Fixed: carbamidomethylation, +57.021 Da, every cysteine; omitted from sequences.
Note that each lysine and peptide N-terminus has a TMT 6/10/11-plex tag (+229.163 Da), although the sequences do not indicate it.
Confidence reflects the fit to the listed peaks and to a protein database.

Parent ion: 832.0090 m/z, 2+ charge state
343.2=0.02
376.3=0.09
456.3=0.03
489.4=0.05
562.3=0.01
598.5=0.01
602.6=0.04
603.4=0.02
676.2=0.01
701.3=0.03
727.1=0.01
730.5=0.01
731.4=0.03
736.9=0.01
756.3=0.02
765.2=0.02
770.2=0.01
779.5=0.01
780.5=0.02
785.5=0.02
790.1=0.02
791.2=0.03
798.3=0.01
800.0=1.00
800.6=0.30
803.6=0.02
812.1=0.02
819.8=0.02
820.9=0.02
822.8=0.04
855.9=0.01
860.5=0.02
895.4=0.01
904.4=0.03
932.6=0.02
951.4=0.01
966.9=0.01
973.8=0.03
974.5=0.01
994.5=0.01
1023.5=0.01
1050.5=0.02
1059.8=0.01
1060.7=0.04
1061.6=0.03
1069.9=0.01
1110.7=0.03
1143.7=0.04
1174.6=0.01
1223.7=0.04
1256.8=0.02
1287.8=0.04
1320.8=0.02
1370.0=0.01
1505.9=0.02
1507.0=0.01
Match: LLM(ox)SLEELIK - 0.99
Elemental formula: C70[13C]8H137N13[15N]2O21S
Theoretical neutral mass: 1662.0043 Da
Intensity explained: 18%
Bonds covered: 8 of 9
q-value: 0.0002
Protein's organism: Homo sapiens
Precursor neutral mass: 1662.003 Da
Residues the ladder does not order: L1-L2
Assigned peaks:
376.3	y1
456.3	b2
489.4	y2
602.6	y3
603.4	b3
731.4	y4
860.5	y5
932.6	b6
973.8	y6
1060.7	y7
1061.6	b7
1287.8	b9

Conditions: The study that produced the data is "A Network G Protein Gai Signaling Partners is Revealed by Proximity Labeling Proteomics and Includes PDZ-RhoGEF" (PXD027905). Derived from Homo sapiens. The study used BioID2 proximity labeling in intact cells to find proteins that selectively interact with the GTP-bound (active) form of Gαi1. Biotinylated proteins from cells expressing BioID2-tagged Gαi1 constructs, including a constitutively active mutant, were compared by TMT 10-plex quantitative proteomics. All conditions are multiplexed in one pooled, fractionated sample. Proteins were cut into peptides with trypsin. How were the spectra acquired? On Orbitrap Fusion, using CID. Fragments were measured at unit resolution, so match them within 0.5 m/z.